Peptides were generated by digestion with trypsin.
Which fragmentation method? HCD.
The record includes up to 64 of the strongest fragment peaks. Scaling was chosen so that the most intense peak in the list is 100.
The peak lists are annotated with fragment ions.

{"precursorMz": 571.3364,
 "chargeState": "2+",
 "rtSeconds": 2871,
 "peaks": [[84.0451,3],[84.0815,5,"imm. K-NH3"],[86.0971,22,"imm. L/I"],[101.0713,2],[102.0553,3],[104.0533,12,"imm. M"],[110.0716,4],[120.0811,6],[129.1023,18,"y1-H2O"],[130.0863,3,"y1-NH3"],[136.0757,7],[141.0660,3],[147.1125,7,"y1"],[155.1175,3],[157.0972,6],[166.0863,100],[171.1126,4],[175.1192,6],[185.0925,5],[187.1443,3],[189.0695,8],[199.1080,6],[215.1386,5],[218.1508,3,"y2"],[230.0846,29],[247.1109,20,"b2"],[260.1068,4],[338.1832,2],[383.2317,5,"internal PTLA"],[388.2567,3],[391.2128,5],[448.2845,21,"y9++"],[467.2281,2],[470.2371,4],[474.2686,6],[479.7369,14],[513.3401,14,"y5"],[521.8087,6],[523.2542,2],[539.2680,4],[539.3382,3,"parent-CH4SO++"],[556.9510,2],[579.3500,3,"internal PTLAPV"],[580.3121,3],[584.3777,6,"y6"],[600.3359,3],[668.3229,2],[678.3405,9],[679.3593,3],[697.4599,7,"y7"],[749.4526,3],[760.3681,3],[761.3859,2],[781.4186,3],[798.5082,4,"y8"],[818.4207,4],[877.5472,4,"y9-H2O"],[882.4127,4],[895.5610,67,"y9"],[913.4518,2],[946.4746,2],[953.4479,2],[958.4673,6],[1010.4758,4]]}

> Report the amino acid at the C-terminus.
Residue: lysine (K).

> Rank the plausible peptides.
VM[+15.9949]PTLAPVVAK (99%)